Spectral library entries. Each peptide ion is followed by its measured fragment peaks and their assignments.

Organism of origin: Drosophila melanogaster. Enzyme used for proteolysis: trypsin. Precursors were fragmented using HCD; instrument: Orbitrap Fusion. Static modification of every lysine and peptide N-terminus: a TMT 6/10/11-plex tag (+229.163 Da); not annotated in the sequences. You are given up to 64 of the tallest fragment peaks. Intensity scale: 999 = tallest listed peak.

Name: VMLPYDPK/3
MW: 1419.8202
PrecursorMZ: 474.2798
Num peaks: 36
136.075 20 imm. Y
185.092 16
230.170 276 cleaved tag
233.128 128 internal PY-28
237.167 301 y2^2+
242.159 32
248.180 13
261.123 42 internal PY
277.162 44
301.243 110 a1
304.165 19
317.202 10
328.253 15
329.238 360 b1
330.269 13
375.270 12
376.149 184 internal PYD
376.274 543 y1
386.259 15
416.288 11
432.283 80 a2
459.275 22
459.294 18
460.278 967 b2
462.273 13
472.323 22
545.367 178 a3
570.344 14 y3-18
572.359 20
573.361 999 b3
588.354 76 y3
670.414 11 b4
751.417 20 y4
805.483 21 a5
833.478 18 b5
948.504 30 b6
Estimated confidence: 99%

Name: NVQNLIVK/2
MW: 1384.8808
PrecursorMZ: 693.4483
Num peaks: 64
173.149 62
175.119 37
175.156 28
176.159 43
186.153 58
188.159 54
228.134 49 internal VQ
230.170 999 cleaved tag
243.108 38 internal QN
247.196 38
248.180 69
273.212 68
316.217 167 a1
341.217 36 internal NLI
342.176 39 internal VQN
344.212 820 b1
345.196 74
356.192 55 internal QNL
376.275 899 y1
415.286 375 a2
443.280 502 b2
455.260 38 internal VQNL
460.307 48
469.276 28 internal QNLI
475.343 713 y2
485.327 35
543.344 91 a3
571.339 458 b3
588.369 32
588.427 483 y3
598.411 49
629.425 489
657.387 90 a4
668.355 46 b4-17
684.440 62 parent-18^2+
684.933 534 parent-17^2+
685.382 689 b4
701.511 244 y4
711.495 30
770.471 222 a5
781.439 45 b5-17
798.466 774 b5
798.523 39 y5-17
815.554 346 y5
883.555 78 a6
894.522 60 b6-17
911.549 653 b6
925.602 38
926.585 99 y6-17
943.612 302 y6
953.597 39
954.580 37
993.591 36 b7-17
1010.618 339 b7
1028.629 49
1042.680 166 y7
1052.663 33
1156.723 151
1210.735 33
1211.734 68
1213.741 121
1227.760 185
1228.760 305
1230.767 648
Estimated confidence: 99%

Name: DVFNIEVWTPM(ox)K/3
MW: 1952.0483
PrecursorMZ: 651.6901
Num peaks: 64
120.081 318 imm. F
136.076 158
159.092 470 imm. W
175.119 158
183.149 160
212.103 124
230.170 999 cleaved tag
243.134 111
248.180 98
263.139 177
278.686 112 y3-64^2+
301.207 120
310.685 283 y3^2+
315.259 129
343.254 242
345.197 122 b1
376.275 929 y1
378.234 88
414.291 264
433.296 93
444.265 204 b2
447.312 189
458.280 249
459.312 193 y2-64
475.344 88
477.323 124
489.359 88
513.359 150
523.311 101 y2
528.333 242
543.370 160
556.365 745 y3-64
571.365 165
587.322 94
591.333 223 b3
620.363 488 y3
628.386 114
641.417 192
656.453 155
657.413 174 y4-64
658.396 167
677.382 93 a4
705.376 816 b4
711.423 187
721.411 107 y4
729.434 467
734.393 164
755.460 741
771.472 391
775.450 132
782.496 96
818.461 383 b5
842.479 91
842.520 133
843.527 181
923.551 162
933.535 109
947.503 754 b6
971.561 236
972.564 358
1022.618 98
1042.599 209
1043.601 361
1046.570 328 b7
Estimated confidence: 99%

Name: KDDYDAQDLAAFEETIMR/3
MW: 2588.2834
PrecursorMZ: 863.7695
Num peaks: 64
120.081 91 imm. F
175.119 194 y1
230.170 334 cleaved tag
273.212 41
277.118 60 internal FE
289.133 74 y2-17
301.243 76
306.159 52 y2
315.739 39
329.238 51
351.731 190 b2^2+
360.736 38
373.252 66
376.275 148
409.244 630 b3^2+
419.243 40 y3
490.776 52 b4^2+
512.297 62
520.291 153 y4
547.788 38
548.289 846 b5^2+
583.808 129 b6^2+
592.321 65
633.840 92
647.837 177 b7^2+
649.333 159 y5
660.354 36
660.377 37
662.363 55
669.359 46
696.345 46 b8-18^2+
696.841 87 b8-17^2+
704.850 45
705.351 999 b8^2+
731.450 50
747.896 36
748.397 40
759.444 66
761.893 156 b9^2+
778.376 127 y6
797.411 129 b10^2+
797.913 163 b10^2+ 13C
817.482 91 b3
832.930 72 b11^2+
833.432 90 b11^2+ 13C
872.529 63
925.445 203 y7
938.446 68
940.453 64
943.566 50
996.482 331 y8
1014.603 39
1067.518 333 y9
1095.572 132 b5
1166.610 45 b6
1180.602 200 y10
1252.567 46
1254.574 54
1295.627 120 y11
1296.631 125 y11 13C
1409.693 48 b8
1424.690 39
1494.725 80 y13
1495.727 97 y13 13C
Estimated confidence: 99%

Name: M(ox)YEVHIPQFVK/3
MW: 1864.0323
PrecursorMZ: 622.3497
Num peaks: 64
120.081 49 imm. F
136.075 31 imm. Y
156.076 44
175.118 61
198.123 77 internal PQ-28
217.133 37
223.155 32
226.118 300 internal PQ
230.170 290 cleaved tag
237.134 30 internal VH
245.128 41
248.180 68
329.237 34
335.158 32
343.253 31
366.733 91
373.186 130 internal PQF
376.274 590 y1
377.204 58 b1
407.225 55
415.751 69 y5-17^2+
421.223 125
422.259 61
424.264 139 y5^2+
439.224 191
442.322 31
453.222 247 b5^2+
472.254 24 internal PQFV
473.326 26
475.342 349 y2
476.270 29 b2-64
499.342 29
508.282 22
540.267 53 b2
570.379 25
577.317 41
598.411 27
605.311 297 b3-64
641.315 28 a3
657.349 24
669.309 464 b3
676.385 86
704.380 558 b4-64
712.453 67
732.459 23 y4-18
733.442 144 y4-17
740.383 104 a4
750.469 190 y4
767.376 30
768.378 999 b4
812.483 30
813.444 131
825.537 29
841.438 356 b5-64
846.520 25
847.521 984 y5
877.442 75 a5
905.437 282 b5
926.526 28
954.522 65 b6-64
960.609 27 y6
990.524 26 a6
1018.520 34 b6
1089.507 44
Estimated confidence: 99%

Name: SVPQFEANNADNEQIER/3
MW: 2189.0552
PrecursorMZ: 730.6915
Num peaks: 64
120.081 454 imm. F
158.092 55 y1-17
175.119 293 y1
186.087 42 internal AN
212.066 35
213.086 42
226.118 112 internal PQ
230.169 256 cleaved tag
248.180 170
249.123 51 internal FE-28
257.165 53
265.678 67
273.212 69
277.117 111 internal FE
283.103 39
287.134 31 y2-17
289.206 29 a1
301.206 58
304.160 104 y2
312.154 30
317.201 234 b1
321.193 63
345.196 295
345.223 182
372.243 100
376.274 32
388.274 181 a2
394.727 46
398.259 48 b2-18
416.269 999 b2
417.245 74 y3
502.228 30 internal PQFE
513.322 52 b3
530.348 87
531.287 36
540.276 32
545.302 113 y4
557.303 35
613.385 162 a4
641.380 857 b4
646.313 35
656.336 38 y5-18
674.344 65 y5
760.453 81 a5
771.361 42 y6-17
771.417 29 b5-17
788.388 256 y6
788.449 152 b5
805.366 83
876.438 57
889.496 30 a6
903.414 220 y7
917.490 118 b6
974.451 147 y8
988.526 42 b7
1071.466 38 y9-17
1088.493 91 y9
1116.542 222
1185.502 46 y10-17
1202.535 72 y10
1256.546 52 y11-17
1273.572 62 y11
1303.603 55
1305.610 56
Estimated confidence: 99%